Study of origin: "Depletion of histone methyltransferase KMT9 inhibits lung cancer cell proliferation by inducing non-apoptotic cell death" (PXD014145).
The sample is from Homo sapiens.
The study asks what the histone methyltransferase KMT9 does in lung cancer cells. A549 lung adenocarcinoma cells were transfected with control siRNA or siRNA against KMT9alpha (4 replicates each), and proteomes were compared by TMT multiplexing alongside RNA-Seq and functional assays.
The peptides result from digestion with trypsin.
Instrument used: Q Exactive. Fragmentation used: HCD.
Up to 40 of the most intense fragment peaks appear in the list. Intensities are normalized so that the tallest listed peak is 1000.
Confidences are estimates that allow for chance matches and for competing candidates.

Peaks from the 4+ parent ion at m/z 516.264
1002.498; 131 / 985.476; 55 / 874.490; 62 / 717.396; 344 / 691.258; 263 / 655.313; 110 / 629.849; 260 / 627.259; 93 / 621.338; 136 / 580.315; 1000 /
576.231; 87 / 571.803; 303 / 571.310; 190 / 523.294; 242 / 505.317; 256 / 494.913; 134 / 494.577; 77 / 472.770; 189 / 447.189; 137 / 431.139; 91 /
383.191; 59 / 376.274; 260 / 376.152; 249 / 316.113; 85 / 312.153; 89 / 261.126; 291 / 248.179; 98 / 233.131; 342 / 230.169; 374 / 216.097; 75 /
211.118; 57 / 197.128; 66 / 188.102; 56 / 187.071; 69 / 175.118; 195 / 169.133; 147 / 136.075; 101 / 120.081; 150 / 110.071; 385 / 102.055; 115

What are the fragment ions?
immonium E 102.06
internal-DA 187.07
internal-NT-28 188.10
b2-64 197.13
internal-NT 216.10
intact tag 230.17
a2 233.13
b2 261.13
b3-64 312.15
internal-DAE 316.11
b3 376.15
y1 376.27
b4-64 383.19
internal-DAED 431.14
b4 447.19
y6^2 472.77
y2 505.32
y7^2 523.29
y8-18^2 571.31
y8-17^2 571.80
b5 576.23
y8^2 580.32
y9-17^2 621.34
b6-64 627.26
y9^2 629.85
b6 691.26
y4 717.40

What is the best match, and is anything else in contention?
M(ox)LDAEDIVNTARPDEK(tmt), near certain, 99%

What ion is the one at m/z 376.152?
At m/z 376.152 the ion is b3, which denotes the first 3 residues (MLD), charge 1+.

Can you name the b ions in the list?
b2, b3, b4, b5 and b6.